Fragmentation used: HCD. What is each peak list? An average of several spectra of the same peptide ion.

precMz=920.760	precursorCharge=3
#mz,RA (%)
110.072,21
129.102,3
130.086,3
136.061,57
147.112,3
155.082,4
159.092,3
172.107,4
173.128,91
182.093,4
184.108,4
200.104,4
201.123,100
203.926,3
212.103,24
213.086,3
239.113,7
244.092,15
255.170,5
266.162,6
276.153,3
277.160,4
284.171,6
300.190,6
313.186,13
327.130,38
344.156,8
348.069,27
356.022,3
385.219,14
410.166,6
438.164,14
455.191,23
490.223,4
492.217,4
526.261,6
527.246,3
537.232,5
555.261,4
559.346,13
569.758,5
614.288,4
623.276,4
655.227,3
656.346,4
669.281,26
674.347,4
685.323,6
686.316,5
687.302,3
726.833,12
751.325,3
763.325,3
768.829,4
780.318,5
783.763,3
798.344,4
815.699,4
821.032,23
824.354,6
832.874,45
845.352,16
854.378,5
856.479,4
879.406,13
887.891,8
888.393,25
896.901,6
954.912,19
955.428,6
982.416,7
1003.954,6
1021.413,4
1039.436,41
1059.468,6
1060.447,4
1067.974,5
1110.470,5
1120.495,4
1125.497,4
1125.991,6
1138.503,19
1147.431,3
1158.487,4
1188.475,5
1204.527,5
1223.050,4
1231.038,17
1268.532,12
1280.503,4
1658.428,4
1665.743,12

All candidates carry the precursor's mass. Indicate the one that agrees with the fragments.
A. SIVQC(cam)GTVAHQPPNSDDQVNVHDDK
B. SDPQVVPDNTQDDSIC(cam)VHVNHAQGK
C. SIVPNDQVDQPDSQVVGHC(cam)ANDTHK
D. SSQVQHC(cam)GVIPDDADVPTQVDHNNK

(C)

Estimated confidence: 99%
Peak annotations: 147.112 (y1), 284.171 (y2), 385.219 (y3), 614.288 (y5), 685.323 (y6), 845.352 (y7), 982.416 (y8), 1039.436 (y9), 1138.503 (y10), 569.758 (y10++), 726.833 (y13++), 832.874 (y15++), 896.901 (y16++), 1003.954 (y18++), 1067.974 (y19++), 1125.497 (y20++), 1231.038 (y22++), 821.032 (y22+++), 201.123 (b2), 300.190 (b3), 129.102 (y1-H2O), 130.086 (y1-NH3), 266.162 (y2-H2O), 184.108 (y3-H2O++), 1021.413 (y9-H2O), 1120.495 (y10-H2O), 824.354 (y15-NH3++), 887.891 (y16-H2O++), 888.393 (y16-NH3++), 1059.468 (y19-NH3++), 173.128 (a2), 212.103 (int. PN), 213.086 (int. PD), 239.113 (int. TH), 244.092 (int. DQ), 327.130 (int. PND), 455.191 (int. PNDQ), 527.246 (int. PDSQV), 669.281 (int. PNDQVD), 110.072 (imm. H), 686.316 (y6 13C), 1125.991 (y20++ 13C)